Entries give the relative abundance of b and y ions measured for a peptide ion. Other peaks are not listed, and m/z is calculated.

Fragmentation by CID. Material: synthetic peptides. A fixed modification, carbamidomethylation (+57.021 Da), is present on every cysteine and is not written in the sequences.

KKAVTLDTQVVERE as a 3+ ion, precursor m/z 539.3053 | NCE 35
214.155:1 b4²⁺
217.106:1 y3²⁺
257.197:2 b2
264.679:1 b5²⁺
266.640:4 y4²⁺
304.162:16 y2
316.174:4 y5²⁺
321.221:2 b6²⁺
328.234:2 b3
378.734:17 b7²⁺
380.203:5 y6²⁺
427.303:12 b4
429.258:15 b8²⁺
430.727:50 y7²⁺
433.204:40 y3
488.241:4 y8²⁺
493.287:80 b9²⁺
532.273:95 y4
542.822:12 b10²⁺
544.783:2 y9²⁺
592.356:23 b11²⁺
595.307:4 y10²⁺
631.341:100 y5
641.434:16 b6
644.841:1 y11²⁺
656.877:19 b12²⁺
680.359:1 y12²⁺
734.928:50 b13²⁺
744.407:11 y13²⁺
756.461:44 b7
759.400:16 y6
857.509:9 b8
860.447:12 y7
975.474:4 y8
985.568:6 b9
1084.636:2 b10
1088.558:1 y9
1183.704:1 b11
1189.606:1 y10
1288.674:1 y11
1312.747:1 b12
1359.711:1 y12

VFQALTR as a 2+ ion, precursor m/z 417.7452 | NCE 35
175.119:8 y1
230.648:1 y4²⁺
247.144:45 b2
276.167:15 y2
294.677:14 y5²⁺
368.211:11 y6²⁺
375.203:25 b3
389.251:17 y3
446.240:9 b4
460.288:49 y4
559.324:7 b5
588.346:100 y5
660.372:4 b6
735.415:7 y6

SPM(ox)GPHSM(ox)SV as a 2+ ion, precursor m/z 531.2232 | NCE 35
185.092:8 b2
205.118:21 y2
288.626:1 y5²⁺
312.134:2 b6²⁺
332.127:6 b3
337.152:2 y6²⁺
352.154:8 y3
355.650:3 b7²⁺
365.663:3 y7²⁺
389.149:18 b4
429.168:50 b8²⁺
439.181:100 y8²⁺
439.186:100 y4
472.684:88 b9²⁺
486.202:3 b5
487.707:83 y9²⁺
576.245:8 y5
623.261:34 b6
673.297:27 y6
710.293:12 b7
730.319:94 y7
857.328:32 b8
877.354:29 y8
944.360:6 b9
974.407:1 y9

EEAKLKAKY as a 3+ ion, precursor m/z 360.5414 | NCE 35
182.081:5 y1
191.110:1 y3²⁺
255.158:1 y4²⁺
259.092:2 b2
286.158:1 b5²⁺
310.176:2 y2
311.700:12 y5²⁺
330.130:2 b3
350.205:8 b6²⁺
375.747:7 y6²⁺
381.213:5 y3
385.724:1 b7²⁺
411.266:38 y7²⁺
449.771:100 b8²⁺
475.787:3 y8²⁺
509.308:1 y4
571.309:1 b5
622.392:1 y5
699.404:1 b6
750.487:1 y6
770.441:1 b7

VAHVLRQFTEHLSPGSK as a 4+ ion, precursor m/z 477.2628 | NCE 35
147.113:1 y1
171.113:4 b2
194.613:1 y4²⁺
204.124:1 b4²⁺
226.147:1 b6³⁺
234.145:2 y2
238.129:1 y5²⁺
242.470:2 y7³⁺
285.484:1 y8³⁺
291.166:3 y3
294.671:2 y6²⁺
308.172:10 b3
317.856:1 b8³⁺
319.166:1 y9³⁺
338.716:4 b6²⁺
351.538:1 b9³⁺
363.201:7 y7²⁺
368.189:1 y10³⁺
388.219:22 y4
394.552:1 b10³⁺
402.746:2 b7²⁺
407.240:4 b4
440.239:23 b11³⁺
506.944:26 b13³⁺
520.324:1 b5
526.804:2 b9²⁺
533.626:45 y14³⁺
539.295:1 b14³⁺
551.780:3 y10²⁺
558.302:4 b15³⁺
579.313:100 y15³⁺
587.313:6 b16³⁺
588.335:15 y6
591.325:14 b10²⁺
615.809:5 y11²⁺
659.854:31 b11²⁺
676.425:1 b6
693.860:1 y12²⁺
716.396:3 b12²⁺
725.394:1 y7
750.402:5 y13²⁺
799.936:3 y14²⁺
808.439:1 b14²⁺
836.950:1 b15²⁺
854.437:1 y8
868.466:1 y15²⁺
951.552:1 b8
955.484:1 y9
1052.600:1 b9
1102.553:1 y10
1181.643:1 b10

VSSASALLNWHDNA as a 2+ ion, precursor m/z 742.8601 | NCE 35
274.140:3 b3
319.125:1 y3
345.177:1 b4
432.209:2 b5
435.199:1 y7²⁺
456.184:14 y4
503.246:7 b6
527.259:3 y9²⁺
583.801:5 b11²⁺
606.294:7 y11²⁺
616.330:14 b7
641.315:34 b12²⁺
642.263:40 y5
649.810:18 y12²⁺
693.326:14 y13²⁺
698.336:100 b13²⁺
729.414:18 b8
756.306:52 y6
843.457:11 b9
869.390:47 y7
982.474:32 y8
1029.536:9 b10
1053.511:13 y9
1140.543:12 y10
1166.595:5 b11
1211.580:10 y11
1281.622:5 b12
1298.612:3 y12
1385.644:1 y13
1395.665:1 b13

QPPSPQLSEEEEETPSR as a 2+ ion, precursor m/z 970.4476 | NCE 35
323.171:1 b3
359.204:47 y3
410.203:7 b4
460.251:35 y4
488.715:1 y8²⁺
507.256:3 b5
589.294:16 y5
596.752:1 y10²⁺
635.315:1 b6
653.294:1 y11²⁺
717.323:1 y12²⁺
718.337:19 y6
748.399:2 b7
765.850:100 y13²⁺
809.366:1 y14²⁺
835.431:1 b8
847.379:15 y7
857.892:57 y15²⁺
964.473:1 b9
976.422:6 y8
1093.516:1 b10
1105.464:19 y9
1192.496:59 y10
1222.559:1 b11
1305.580:24 y11
1351.601:1 b12
1433.639:2 y12
1480.644:2 b13
1530.692:13 y13
1581.692:1 b14
1617.724:1 y14
1678.744:1 b15
1714.777:10 y15
1765.776:1 b16

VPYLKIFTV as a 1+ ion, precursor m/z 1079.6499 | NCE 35
360.192:4 b3
366.202:1 y3
473.276:12 b4
479.286:1 y4
601.371:31 b5
607.381:9 y5
714.455:79 b6
720.465:12 y6
861.523:100 b7
883.529:4 y7
962.571:87 b8
980.582:6 y8

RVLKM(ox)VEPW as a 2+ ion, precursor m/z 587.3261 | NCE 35
205.097:9 y1
249.182:1 b4²⁺
256.177:2 b2
302.150:96 y2
369.261:4 b3
372.233:1 b6²⁺
403.199:1 y6²⁺
431.193:2 y3
436.755:3 b7²⁺
485.281:18 b8²⁺
497.356:8 b4
530.261:1 y4
644.391:3 b5
677.296:1 y5
743.460:12 b6
805.391:1 y6
872.502:100 b7
918.475:1 y7
969.555:1 b8
1017.544:1 y8